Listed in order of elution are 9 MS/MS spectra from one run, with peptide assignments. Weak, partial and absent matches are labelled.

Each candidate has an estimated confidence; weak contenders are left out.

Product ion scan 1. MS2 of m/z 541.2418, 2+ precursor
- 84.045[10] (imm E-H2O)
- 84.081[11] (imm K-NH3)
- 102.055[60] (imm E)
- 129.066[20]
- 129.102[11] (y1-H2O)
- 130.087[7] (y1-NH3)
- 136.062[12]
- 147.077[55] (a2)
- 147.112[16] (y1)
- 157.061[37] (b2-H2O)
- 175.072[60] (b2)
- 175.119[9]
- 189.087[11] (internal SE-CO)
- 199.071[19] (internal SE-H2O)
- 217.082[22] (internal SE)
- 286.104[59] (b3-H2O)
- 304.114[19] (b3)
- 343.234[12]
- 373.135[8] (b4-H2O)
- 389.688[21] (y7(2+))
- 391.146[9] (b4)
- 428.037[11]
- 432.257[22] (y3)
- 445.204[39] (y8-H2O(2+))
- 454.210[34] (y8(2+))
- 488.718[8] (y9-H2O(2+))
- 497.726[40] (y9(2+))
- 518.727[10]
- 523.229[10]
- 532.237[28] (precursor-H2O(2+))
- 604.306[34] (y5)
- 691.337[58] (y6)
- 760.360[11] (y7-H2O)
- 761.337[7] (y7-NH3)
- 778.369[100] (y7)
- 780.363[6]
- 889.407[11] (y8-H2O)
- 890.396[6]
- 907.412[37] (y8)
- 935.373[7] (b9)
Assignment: SSESSGDREK
Confidence: confident
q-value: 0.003; Protein: Splicing factor 3B subunit 2 (SF3B2, Q13435); Precursor neutral mass: 1080.469 Da

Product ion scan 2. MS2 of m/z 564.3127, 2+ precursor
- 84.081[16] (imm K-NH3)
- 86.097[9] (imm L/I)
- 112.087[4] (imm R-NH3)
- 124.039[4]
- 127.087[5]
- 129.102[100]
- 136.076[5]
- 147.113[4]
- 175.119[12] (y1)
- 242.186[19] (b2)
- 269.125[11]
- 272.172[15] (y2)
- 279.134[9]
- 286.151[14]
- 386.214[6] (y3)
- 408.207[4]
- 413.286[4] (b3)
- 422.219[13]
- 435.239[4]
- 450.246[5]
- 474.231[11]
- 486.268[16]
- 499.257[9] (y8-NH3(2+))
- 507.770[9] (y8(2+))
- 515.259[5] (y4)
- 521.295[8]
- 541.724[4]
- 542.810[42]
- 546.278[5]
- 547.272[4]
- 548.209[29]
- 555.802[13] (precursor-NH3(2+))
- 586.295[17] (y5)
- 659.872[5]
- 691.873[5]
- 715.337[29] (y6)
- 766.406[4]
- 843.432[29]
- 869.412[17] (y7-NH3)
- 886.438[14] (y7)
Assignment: LKK(carb)EAENPR
Confidence: likely
Could also be: (carb)-LKKEAENPR (unlikely); LK(carb)KEAENPR (unlikely)
Localization is not certain.
Protein: Splicing factor 3A subunit 1 (SF3A1, Q15459); Precursor neutral mass: 1126.611 Da

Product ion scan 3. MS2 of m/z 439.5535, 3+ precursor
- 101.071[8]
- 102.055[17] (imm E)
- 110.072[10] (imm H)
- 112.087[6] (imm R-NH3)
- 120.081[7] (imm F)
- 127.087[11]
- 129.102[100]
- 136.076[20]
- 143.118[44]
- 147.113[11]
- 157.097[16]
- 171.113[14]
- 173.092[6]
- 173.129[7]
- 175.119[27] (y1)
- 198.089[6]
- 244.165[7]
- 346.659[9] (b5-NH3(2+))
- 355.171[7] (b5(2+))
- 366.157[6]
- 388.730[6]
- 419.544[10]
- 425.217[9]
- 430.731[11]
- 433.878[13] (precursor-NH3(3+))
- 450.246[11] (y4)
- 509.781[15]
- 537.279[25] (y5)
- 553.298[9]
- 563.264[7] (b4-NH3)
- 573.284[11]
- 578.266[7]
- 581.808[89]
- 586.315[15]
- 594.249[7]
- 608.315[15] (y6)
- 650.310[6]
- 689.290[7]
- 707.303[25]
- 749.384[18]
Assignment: K(carb)DRHEASGFAR
Confidence: likely
Could also be: (carb)-KDRHEASGFAR (unlikely)
Localization is not certain.
Precursor neutral mass: 1315.639 Da

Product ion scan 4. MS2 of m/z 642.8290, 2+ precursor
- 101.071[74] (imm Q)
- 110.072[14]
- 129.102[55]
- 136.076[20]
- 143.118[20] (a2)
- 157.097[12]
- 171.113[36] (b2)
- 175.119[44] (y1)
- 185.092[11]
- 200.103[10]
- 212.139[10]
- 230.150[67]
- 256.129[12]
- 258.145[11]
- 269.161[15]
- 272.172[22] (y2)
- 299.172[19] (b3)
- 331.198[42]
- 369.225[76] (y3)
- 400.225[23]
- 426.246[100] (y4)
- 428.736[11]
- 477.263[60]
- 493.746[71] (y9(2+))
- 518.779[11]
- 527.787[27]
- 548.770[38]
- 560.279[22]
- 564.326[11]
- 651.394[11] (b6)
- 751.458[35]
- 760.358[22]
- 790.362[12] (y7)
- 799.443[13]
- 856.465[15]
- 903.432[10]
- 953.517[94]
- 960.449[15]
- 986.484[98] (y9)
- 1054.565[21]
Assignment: VAQPVRGC(triox)GPPR
Confidence: probable
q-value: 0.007; Protein: Thyroid receptor-interacting protein 6 (TRIP6, Q15654); Precursor neutral mass: 1283.643 Da

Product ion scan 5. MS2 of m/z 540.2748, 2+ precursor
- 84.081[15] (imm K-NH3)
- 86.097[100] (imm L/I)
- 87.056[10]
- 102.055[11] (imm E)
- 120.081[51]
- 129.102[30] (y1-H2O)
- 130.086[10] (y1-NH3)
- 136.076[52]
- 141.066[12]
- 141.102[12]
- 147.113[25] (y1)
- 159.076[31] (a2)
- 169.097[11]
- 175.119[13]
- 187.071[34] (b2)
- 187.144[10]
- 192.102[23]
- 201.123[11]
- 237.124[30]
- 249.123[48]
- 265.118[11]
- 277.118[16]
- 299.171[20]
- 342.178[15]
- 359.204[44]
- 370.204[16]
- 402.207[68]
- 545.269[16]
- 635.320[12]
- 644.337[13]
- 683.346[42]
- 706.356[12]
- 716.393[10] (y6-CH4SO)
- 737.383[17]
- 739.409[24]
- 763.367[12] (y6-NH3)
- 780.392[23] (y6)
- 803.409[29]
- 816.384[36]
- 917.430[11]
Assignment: GEISM(ox)EK(carb)VK
Confidence: possible
Precursor neutral mass: 1078.535 Da

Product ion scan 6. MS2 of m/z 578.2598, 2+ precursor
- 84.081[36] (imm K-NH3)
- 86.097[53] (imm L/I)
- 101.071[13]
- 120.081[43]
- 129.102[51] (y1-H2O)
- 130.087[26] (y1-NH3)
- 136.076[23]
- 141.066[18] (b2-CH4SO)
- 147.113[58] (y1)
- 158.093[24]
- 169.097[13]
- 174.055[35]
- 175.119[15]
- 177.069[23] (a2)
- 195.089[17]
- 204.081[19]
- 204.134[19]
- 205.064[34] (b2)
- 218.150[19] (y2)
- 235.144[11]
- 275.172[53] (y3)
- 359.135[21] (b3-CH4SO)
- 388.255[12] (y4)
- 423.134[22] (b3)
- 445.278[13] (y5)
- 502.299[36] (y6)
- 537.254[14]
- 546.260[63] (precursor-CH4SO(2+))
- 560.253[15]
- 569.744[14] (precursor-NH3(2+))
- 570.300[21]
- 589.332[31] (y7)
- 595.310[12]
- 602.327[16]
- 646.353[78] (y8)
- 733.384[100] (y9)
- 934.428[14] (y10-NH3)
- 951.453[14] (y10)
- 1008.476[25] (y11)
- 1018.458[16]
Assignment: M(ox)GW(diox)SGSGGLGAK
Confidence: probable
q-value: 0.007; Protein: Calcium homeostasis endoplasmic reticulum protein (CHERP, Q8IWX8); Precursor neutral mass: 1154.505 Da

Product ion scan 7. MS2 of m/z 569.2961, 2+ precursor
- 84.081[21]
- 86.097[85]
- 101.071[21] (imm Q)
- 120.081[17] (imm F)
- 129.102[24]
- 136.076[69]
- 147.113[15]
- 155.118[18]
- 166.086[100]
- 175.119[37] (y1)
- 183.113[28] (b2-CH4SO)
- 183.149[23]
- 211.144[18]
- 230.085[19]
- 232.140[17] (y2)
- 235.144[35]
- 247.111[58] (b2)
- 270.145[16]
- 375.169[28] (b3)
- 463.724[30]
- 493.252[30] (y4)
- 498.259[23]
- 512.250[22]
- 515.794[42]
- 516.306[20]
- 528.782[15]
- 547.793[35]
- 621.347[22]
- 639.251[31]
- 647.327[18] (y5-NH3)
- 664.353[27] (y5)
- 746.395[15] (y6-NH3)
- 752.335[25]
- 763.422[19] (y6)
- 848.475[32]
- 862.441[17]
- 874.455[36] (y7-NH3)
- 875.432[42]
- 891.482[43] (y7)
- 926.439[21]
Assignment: VM(ox)QVK(carb)NFGR
Confidence: probable
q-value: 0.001; Protein: Microfibrillar-associated protein 1 (MFAP1, P55081); Precursor neutral mass: 1136.578 Da

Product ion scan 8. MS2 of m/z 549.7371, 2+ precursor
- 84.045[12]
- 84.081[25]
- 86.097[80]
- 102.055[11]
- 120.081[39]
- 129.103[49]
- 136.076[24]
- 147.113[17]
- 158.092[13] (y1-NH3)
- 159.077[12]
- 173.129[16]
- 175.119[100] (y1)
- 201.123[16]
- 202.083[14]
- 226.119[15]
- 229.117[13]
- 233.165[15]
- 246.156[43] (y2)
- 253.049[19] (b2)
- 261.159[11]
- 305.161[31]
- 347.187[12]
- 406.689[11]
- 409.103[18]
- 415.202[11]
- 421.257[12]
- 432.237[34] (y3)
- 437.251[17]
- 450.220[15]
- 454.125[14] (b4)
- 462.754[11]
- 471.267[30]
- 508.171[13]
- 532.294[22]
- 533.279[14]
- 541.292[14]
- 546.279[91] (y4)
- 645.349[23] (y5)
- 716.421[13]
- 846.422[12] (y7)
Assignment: TC(triox)SNVNWAR
Confidence: probable
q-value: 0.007; Protein: Zinc finger Ran-binding domain-containing protein 2 (ZRANB2, O95218); Precursor neutral mass: 1097.460 Da

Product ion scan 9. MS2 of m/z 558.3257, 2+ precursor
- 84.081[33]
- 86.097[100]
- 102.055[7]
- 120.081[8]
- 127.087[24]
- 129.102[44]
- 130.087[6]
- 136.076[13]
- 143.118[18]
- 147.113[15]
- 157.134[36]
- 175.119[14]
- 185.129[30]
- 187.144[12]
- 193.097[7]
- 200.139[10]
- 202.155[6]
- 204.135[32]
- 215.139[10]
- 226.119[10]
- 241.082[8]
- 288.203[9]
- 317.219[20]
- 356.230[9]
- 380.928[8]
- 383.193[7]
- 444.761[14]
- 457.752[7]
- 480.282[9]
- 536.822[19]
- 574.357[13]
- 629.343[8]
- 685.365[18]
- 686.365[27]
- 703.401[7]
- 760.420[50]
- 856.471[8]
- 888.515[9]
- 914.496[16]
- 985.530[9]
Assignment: unidentified
Precursor neutral mass: 1114.637 Da

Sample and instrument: The sample originates from Homo sapiens. Conditions of this sample: treatment: bait: biotinylated LINC00955 RNA probe. Peptides were produced with trypsin as the protease. Instrument: Q Exactive HF (fragmentation by HCD).